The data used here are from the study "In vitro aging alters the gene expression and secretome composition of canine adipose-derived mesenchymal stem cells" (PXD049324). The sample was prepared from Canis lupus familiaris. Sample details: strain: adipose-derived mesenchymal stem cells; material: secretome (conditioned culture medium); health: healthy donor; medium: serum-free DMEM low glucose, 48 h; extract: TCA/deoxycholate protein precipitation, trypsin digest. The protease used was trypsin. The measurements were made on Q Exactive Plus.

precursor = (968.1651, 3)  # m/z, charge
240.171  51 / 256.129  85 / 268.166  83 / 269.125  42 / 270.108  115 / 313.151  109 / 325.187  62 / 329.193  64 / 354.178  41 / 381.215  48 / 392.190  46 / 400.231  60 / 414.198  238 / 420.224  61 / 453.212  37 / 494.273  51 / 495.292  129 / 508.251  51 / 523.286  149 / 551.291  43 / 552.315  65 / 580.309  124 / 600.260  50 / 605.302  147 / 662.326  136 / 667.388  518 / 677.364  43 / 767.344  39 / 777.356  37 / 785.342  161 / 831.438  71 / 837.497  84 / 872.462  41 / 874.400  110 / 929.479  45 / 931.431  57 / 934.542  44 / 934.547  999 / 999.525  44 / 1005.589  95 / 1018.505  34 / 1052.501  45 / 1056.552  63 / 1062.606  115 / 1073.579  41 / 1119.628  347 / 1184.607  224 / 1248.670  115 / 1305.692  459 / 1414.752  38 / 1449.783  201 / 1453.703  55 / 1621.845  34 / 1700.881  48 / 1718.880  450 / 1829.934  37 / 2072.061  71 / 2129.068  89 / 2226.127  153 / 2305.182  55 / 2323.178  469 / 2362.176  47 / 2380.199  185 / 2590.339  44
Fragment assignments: nothing assigned
Best match: no confident match
Observed mass: 2901.473 Da